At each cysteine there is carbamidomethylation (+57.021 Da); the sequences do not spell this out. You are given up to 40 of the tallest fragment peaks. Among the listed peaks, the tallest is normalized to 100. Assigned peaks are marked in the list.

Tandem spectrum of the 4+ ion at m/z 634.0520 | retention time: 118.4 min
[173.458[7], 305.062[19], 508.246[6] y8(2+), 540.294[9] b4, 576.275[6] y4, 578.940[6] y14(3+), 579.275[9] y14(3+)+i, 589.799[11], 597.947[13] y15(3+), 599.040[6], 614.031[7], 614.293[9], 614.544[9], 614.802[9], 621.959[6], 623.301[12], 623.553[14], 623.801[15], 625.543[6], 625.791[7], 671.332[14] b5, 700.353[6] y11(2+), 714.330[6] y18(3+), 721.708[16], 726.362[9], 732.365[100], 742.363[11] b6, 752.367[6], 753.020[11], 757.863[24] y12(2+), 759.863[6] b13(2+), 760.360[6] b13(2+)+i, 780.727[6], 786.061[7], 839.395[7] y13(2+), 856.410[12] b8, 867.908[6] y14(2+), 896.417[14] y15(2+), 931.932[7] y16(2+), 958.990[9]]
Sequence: [Carbamyl]-VHLFMAGGYDDRIPENVEHYK, medium

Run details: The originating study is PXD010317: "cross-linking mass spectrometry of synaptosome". The sample was prepared from Mus musculus. Sample conditions: run type: fraction series; strain: C57BL/6; material: hippocampus; extract: synaptosome fraction; treatment: DSSO cross-linking; fraction: SCX fraction 18. Enzyme: trypsin. Spectra were acquired by CID fragmentation; the instrument was LTQ Orbitrap Elite.